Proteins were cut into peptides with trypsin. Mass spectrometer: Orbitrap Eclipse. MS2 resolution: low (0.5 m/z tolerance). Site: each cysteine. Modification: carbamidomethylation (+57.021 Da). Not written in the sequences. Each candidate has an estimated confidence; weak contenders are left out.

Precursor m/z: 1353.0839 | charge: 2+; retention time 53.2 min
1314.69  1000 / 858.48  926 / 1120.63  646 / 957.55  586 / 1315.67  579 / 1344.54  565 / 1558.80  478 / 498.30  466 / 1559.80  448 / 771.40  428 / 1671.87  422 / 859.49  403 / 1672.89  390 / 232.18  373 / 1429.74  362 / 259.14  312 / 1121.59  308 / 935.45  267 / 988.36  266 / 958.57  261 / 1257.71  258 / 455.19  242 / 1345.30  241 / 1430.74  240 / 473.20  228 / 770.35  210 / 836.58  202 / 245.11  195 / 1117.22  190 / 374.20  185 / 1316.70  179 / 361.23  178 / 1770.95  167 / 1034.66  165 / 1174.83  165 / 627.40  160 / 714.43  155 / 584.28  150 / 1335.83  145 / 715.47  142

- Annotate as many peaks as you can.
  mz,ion
232.18,y2
361.23,y3
498.30,y4
627.40,y5
714.43,y6
771.40,y7
858.48,y8
957.55,y9
1120.63,y10
1257.71,y11
1314.69,y12
1429.74,y13
1558.80,y14
1671.87,y15
836.58,y15^2+
1770.95,y16
988.36,y18^2+
1117.22,y20^2+
1174.83,y21^2+
259.14,b2
473.20,b4
935.45,b8
1034.66,b9
455.19,b4-H2O
584.28,b5-H2O
770.35,b7-H2O
1344.54,p-H2O^2+
859.49,y8 M+1
958.57,y9 M+1
1121.59,y10 M+1
1315.67,y12 M+1
1559.80,y14 M+1
1672.89,y15 M+1

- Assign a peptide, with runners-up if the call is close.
  EEVDEEGFVIEDGHYVSGSEHEGR
P(correct): 99%
Competing matches: none close

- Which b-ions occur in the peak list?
  b2, b4, b8 and b9.

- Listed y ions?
  y2, y3, y4, y5, y6, y7, y8, y9, y10, y11, y12, y13, y14, y15, y16, y18, y20 and y21.